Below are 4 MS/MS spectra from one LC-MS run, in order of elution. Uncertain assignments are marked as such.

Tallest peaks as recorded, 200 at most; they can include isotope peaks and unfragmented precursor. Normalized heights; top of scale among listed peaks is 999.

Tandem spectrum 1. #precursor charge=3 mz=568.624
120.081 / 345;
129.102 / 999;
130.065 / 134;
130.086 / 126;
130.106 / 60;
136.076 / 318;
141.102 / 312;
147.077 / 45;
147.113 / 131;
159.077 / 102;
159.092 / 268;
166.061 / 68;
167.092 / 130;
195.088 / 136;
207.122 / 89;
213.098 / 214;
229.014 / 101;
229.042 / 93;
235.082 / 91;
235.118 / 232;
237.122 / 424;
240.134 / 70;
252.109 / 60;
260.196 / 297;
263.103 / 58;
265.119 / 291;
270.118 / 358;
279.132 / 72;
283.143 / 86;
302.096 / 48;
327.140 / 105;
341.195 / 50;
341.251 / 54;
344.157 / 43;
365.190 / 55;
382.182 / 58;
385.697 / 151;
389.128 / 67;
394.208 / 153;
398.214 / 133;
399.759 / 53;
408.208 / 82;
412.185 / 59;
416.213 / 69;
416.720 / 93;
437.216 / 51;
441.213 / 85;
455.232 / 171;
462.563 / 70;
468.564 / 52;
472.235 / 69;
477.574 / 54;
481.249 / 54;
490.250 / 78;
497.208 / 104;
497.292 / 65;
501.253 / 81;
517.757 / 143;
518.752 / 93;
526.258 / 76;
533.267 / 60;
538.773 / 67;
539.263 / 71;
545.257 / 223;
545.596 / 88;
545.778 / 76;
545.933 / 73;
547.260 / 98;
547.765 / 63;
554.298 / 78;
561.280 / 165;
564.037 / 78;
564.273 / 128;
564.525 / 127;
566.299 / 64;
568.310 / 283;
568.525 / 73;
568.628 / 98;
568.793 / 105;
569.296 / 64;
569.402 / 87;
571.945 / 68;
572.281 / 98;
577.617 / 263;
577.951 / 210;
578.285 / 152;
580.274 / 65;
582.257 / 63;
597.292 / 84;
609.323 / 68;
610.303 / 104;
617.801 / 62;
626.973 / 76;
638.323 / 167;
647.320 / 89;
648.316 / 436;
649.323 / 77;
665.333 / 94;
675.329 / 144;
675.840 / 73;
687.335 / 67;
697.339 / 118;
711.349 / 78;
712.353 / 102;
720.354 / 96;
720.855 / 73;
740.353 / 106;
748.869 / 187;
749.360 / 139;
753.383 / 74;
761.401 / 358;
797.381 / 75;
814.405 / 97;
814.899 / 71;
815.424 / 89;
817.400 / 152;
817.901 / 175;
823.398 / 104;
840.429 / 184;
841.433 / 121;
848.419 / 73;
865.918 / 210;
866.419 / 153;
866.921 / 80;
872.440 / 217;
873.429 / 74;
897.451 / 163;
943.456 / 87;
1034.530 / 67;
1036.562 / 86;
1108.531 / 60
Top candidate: KEKN(deam)QWQLSADDLK (0.70); alternatively KEKNQ(deam)WQLSADDLK (0.25); alternatively KEKNQWQ(deam)LSADDLK (0.05)
Annotation, assuming the first: y_1 +K 147.113, y_2 +L 260.196, y_4 +DD 490.250, y_5 +A 561.280, y_6 +S 648.316, y_7 +L 761.401, b_6 2+ 408.208, b_7 +Q 943.456, b_7 2+ 472.235, b_11 2+ 665.333, y_1-H2O 129.102, y_1-NH3 130.086, y_8-NH3 872.440, b_2-H2O 240.134, b_6-H2O 797.381, Imm-W 159.092, y_1-H2O isotope 130.106, y_6 isotope 649.323

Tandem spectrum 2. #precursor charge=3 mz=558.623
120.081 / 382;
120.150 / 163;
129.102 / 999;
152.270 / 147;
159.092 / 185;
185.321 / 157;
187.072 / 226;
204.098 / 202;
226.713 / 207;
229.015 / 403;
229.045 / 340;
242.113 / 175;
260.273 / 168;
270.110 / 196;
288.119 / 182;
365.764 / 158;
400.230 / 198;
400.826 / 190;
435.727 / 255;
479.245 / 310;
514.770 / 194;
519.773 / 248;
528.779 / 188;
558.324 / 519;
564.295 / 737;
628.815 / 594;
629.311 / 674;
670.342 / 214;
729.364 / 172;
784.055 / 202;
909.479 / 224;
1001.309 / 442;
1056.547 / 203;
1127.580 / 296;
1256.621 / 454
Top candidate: KAYHEQLSVAEITNA (0.99)
Explained intensity: 43%
Annotation: y_2 +NA 204.098, b_5 629.311, b_7 2+ +QL 435.727, b_8 2+ +S 479.245, b_9 +V 1056.547, b_9 2+ 528.779, b_10 +A 1127.580, b_10 2+ 564.295, b_11 +E 1256.621, b_11 2+ 628.815, y_2-NH3 187.072, y_3-NH3 288.119, b_9-H2O 2+ 519.773

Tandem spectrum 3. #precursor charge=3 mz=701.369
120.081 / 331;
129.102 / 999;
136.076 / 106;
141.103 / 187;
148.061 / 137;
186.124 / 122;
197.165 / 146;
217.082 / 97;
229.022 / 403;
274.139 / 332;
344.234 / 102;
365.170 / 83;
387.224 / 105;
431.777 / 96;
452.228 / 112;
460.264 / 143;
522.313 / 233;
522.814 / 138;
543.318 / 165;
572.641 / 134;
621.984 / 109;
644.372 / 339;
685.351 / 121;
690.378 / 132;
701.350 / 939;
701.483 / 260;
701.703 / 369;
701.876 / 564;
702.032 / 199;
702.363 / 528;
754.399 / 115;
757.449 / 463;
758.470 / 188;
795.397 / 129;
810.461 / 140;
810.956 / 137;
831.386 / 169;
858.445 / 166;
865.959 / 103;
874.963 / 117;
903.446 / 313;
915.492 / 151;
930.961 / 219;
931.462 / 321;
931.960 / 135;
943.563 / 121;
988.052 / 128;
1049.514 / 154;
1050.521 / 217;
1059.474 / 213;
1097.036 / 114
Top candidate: KISEEDELDTK(cam)LTRIPSA (0.40)
Annotation: y_3 +PSA 274.139, y_4 +I 387.224, y_5 +R 543.318, y_6 +T 644.372, y_7 +L 757.449, y_9 2+ +TK(cam) 522.313, y_16 2+ 930.961, b_9 1059.474, b_14 2+ 858.445, y_9 2+ isotope 522.814, y_16 2+ isotope 931.462, y_16 2+ 2nd isotope 931.960

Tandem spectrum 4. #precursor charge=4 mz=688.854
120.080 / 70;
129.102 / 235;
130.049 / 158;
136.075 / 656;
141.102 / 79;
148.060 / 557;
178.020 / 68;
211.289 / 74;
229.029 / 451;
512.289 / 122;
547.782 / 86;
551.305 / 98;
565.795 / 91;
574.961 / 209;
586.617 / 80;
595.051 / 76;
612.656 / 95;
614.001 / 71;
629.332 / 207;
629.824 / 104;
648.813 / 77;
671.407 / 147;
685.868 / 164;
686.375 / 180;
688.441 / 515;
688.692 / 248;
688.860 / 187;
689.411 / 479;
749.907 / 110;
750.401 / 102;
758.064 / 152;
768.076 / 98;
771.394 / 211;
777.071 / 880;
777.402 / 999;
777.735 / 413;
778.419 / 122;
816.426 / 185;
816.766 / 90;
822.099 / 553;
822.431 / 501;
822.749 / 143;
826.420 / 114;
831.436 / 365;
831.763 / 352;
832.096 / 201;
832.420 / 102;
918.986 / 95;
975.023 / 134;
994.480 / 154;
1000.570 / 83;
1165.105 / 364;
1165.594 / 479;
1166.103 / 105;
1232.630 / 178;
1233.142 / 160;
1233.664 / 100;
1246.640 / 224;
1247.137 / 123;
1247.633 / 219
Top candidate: KLSRSNEK(cam)EQLQGLNDRFAGYIE (0.15); alternatively KLSRSNE(cam)KEQLQGLNDRFAGYIE (0.10); alternatively KLSRSNEKE(cam)QLQGLNDRFAGYIE (0.05)
Annotation, assuming the first: y_1 +E 148.060, b_8 1000.570, b_10 2+ +EQ 629.332, b_11 2+ +L 685.868, b_12 2+ +Q 749.907, b_13 2+ +G 778.419, b_19 3+ 758.064, b_20 2+ +G 1165.105, b_20 3+ 777.071, b_21 2+ +Y 1246.640, b_21 3+ 831.436, y_1-H2O 130.049, precursor 4+ 688.860, Imm-F 120.080, Imm-Y 136.075, b_11 2+ isotope 686.375, b_20 3+ isotope 777.402, b_20 3+ 2nd isotope 777.735, b_21 3+ isotope 831.763, b_21 3+ 2nd isotope 832.096, b_21 2+ isotope 1247.137, b_21 2+ 2nd isotope 1247.633

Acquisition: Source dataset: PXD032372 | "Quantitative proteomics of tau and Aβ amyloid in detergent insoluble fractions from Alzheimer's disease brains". Organism: Homo sapiens. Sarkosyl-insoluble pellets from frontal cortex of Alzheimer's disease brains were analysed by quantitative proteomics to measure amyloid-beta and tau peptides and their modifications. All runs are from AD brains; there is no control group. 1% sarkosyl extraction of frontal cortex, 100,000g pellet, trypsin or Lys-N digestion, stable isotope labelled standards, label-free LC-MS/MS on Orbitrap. Experimental condition: material: frontal cortex; clinical group: Alzheimer's disease. The proteins underwent Lys-N digestion. These are HCD spectra acquired on Orbitrap Eclipse.